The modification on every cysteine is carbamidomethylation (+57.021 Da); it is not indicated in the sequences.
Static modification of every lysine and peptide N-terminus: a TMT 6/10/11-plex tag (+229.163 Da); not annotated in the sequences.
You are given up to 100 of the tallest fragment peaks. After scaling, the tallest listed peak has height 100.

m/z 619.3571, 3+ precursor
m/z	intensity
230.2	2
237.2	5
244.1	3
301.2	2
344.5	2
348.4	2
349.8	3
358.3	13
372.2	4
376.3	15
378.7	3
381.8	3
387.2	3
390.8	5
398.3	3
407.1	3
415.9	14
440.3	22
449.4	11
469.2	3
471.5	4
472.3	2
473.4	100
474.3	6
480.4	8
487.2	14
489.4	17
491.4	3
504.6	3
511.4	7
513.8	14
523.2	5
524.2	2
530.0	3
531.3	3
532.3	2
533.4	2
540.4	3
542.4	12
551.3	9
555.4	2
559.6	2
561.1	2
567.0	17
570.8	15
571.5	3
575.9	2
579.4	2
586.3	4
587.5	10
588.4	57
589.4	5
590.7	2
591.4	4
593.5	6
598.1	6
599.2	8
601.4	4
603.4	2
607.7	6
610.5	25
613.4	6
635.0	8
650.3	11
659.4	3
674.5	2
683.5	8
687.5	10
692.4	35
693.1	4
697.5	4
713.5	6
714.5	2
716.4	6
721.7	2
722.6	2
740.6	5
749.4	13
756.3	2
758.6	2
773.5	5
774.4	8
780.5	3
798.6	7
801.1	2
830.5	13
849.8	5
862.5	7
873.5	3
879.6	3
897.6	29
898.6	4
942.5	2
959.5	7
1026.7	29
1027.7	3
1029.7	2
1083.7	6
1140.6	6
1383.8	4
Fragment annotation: 376.3 y1, 473.4 y2, 237.2 y2++, 588.4 y3, 716.4 y4, 773.5 y5, 387.2 y5++, 830.5 y6, 415.9 y6++, 959.5 y7, 480.4 y7++, 530.0 y8++, 398.3 b2, 511.4 b3, 610.5 b4, 697.5 b5, 798.6 b6, 897.6 b7, 449.4 b7++, 1026.7 b8, 513.8 b8++, 1083.7 b9, 542.4 b9++, 1140.6 b10, 570.8 b10++, 635.0 b11++, 1383.8 b12, 692.4 b12++, 358.3 y1-H2O, 780.5 b6-H2O, 879.6 b7-H2O, 440.3 b7-H2O++, 683.5 b12-H2O++, 474.3 y2 isotope, 589.4 y3 isotope, 898.6 b7 isotope, 1027.7 b8 isotope
Suggested sequence: PALVSTVEGGQDPK (98%)
Precursor mass error: +2.0 ppm
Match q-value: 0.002
Protein: Protein RRP5 homolog (PDCD11, Q14690)
Position in protein: 708-721
Organism: Homo sapiens
Observed mass: 1855.049 Da
Order not shown by the fragments: P1-A2

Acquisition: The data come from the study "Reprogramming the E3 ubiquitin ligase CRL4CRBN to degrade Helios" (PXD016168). Material from Homo sapiens was analysed. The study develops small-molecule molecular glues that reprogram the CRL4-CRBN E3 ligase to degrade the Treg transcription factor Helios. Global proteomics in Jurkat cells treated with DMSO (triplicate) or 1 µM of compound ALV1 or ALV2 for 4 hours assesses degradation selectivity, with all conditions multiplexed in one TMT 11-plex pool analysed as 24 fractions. Enzyme: trypsin. Fragmentation: CID; instrument: Orbitrap Fusion Lumos. Fragment masses are of low resolution, good to about 0.5 m/z.